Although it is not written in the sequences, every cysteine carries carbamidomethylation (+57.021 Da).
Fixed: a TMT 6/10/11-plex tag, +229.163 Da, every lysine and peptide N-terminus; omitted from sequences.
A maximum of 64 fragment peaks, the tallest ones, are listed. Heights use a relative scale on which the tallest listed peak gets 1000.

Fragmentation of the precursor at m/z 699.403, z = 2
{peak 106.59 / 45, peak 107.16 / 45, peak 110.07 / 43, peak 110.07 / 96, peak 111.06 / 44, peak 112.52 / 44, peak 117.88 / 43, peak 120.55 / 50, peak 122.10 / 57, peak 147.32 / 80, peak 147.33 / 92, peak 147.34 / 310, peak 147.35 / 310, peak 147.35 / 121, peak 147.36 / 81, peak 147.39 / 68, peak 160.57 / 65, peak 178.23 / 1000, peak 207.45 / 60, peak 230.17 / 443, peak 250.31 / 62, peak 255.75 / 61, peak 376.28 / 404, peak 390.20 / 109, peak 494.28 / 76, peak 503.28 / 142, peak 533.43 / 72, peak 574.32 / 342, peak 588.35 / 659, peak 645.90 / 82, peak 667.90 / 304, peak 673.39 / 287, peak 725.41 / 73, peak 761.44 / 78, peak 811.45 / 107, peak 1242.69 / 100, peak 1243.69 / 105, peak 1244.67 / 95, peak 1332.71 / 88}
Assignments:
376.28: y1
588.35: y3
725.41: y4
390.20: b1
503.28: b2
574.32: b3
673.39: b4
110.07: H immonium
230.17: cleaved tag
ID: CLAVHPDK
Certainty: secure
Lower-ranked matches: none
Calculated monoisotopic mass: 1396.7903 Da
Matched intensity: 40%
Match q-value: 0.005
Protein: Echinoderm microtubule-associated protein-like 4 (Eml4, A0A0G2K2Z0)
Observed mass: 1396.791 Da
Residues whose order the peaks leave open: P6-D7

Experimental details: Species: Rattus norvegicus. Thermal proteome profiling is applied to tissues from animals dosed with the histone deacetylase inhibitor panobinostat, and to whole blood, to map proteome-wide thermal stability and organ-specific target and off-target engagement. Samples heated across a temperature range are multiplexed with TMT10 labels, so each run holds several temperature points. Digestion enzyme: trypsin. Precursors were fragmented using HCD; instrument: Q Exactive.